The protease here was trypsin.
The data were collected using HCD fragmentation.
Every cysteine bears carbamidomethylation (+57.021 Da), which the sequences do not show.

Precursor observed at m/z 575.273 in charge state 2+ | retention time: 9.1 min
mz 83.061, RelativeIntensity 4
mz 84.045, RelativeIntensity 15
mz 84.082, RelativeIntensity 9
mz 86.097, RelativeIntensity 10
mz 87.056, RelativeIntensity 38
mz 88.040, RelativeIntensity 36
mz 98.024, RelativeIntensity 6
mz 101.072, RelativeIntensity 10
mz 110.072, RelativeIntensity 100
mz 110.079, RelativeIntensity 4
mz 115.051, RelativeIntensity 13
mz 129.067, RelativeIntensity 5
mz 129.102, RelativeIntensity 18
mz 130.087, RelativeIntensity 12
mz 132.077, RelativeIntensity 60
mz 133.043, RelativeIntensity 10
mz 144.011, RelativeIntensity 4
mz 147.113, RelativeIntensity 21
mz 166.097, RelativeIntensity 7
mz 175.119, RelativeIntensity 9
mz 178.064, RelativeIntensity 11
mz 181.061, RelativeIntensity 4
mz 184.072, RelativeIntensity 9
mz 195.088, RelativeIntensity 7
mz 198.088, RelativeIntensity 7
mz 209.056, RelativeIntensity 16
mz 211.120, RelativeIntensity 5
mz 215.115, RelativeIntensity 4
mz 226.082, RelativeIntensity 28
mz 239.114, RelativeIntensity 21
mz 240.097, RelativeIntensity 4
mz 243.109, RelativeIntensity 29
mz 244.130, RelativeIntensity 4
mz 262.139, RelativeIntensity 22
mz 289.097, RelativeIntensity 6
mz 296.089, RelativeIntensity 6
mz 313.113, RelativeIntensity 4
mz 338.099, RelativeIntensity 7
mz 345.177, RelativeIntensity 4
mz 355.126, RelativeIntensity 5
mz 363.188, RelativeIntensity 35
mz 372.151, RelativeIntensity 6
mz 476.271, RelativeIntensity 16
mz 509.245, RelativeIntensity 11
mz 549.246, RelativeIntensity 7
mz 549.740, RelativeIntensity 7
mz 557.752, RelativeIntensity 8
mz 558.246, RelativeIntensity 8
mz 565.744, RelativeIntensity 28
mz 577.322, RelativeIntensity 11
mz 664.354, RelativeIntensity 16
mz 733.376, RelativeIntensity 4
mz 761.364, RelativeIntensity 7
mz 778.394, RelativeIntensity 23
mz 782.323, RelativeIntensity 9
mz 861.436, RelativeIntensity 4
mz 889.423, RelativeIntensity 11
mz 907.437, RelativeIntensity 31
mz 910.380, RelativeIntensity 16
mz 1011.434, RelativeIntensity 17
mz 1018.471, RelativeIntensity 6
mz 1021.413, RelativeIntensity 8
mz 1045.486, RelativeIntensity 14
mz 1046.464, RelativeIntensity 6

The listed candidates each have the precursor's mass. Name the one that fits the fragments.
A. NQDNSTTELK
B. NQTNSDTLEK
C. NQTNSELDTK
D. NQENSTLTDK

D (NQENSTLTDK). In terms of matched b and y ions, the counts are 3 for A, 3 for B, 5 for C and 10 for D.

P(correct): 0.99
Identified fragments: 87.056 [a1], 88.040 [Imm-D], 363.188 [y3], 907.437 [y8], 243.109 [b2], 226.082 [b2-NH3], 778.394 [y7], 262.139 [y2], 147.113 [y1], 129.102 [y1-H2O], 476.271 [y4], 664.354 [y6], 84.045 [Imm-E-H2O], 130.087 [y1-NH3], 509.245 [y9-H2O++], 889.423 [y8-H2O], 577.322 [y5], 101.072 [Imm-Q], 86.097 [Imm-L/I], 84.082 [Imm-K-NH3], 761.364 [y7-NH3], 1018.471 [y9-NH3], 372.151 [b3], 355.126 [b3-NH3], 244.130 [y2-H2O], 215.115 [a2], 345.177 [y3-H2O]